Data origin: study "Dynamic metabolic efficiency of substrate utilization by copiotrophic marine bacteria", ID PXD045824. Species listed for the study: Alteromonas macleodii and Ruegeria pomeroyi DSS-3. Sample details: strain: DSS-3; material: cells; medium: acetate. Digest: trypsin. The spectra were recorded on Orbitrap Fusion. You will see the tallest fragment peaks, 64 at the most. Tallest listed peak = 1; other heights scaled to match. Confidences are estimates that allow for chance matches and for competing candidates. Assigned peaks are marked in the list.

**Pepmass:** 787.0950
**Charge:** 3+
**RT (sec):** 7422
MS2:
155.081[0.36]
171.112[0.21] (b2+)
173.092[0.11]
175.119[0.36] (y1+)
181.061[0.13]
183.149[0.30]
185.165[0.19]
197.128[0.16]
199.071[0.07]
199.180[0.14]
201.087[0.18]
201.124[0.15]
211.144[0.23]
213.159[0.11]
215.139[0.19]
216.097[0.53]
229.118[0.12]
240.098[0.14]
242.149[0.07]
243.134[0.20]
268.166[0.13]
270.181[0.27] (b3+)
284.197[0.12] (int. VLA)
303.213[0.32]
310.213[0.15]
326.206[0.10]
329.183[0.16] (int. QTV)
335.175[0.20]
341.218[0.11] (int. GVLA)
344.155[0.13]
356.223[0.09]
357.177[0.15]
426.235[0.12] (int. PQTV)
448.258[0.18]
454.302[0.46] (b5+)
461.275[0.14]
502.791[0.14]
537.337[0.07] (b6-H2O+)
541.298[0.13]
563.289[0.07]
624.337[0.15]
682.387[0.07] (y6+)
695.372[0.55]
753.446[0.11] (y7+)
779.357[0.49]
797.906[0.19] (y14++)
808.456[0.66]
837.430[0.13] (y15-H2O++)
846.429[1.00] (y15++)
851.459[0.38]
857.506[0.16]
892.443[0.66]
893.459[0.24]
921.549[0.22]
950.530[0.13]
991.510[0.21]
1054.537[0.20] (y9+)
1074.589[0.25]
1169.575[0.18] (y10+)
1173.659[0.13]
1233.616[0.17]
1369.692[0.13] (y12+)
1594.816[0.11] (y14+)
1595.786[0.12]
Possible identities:
#1 IGVLATLPPQTVDWDAHLLSGR [firm, 98%]
Modifications: none
Chemical formula: C107H171N29O31
Calculated mass: 2358.2696 Da
Matched intensity: 29%
Precursor neutral mass: 2358.263 Da
Stretches of unproven order: I1-G2, L4-A5, T6-L7, P9-Q10, T11-V12, W14-D15, H17-G21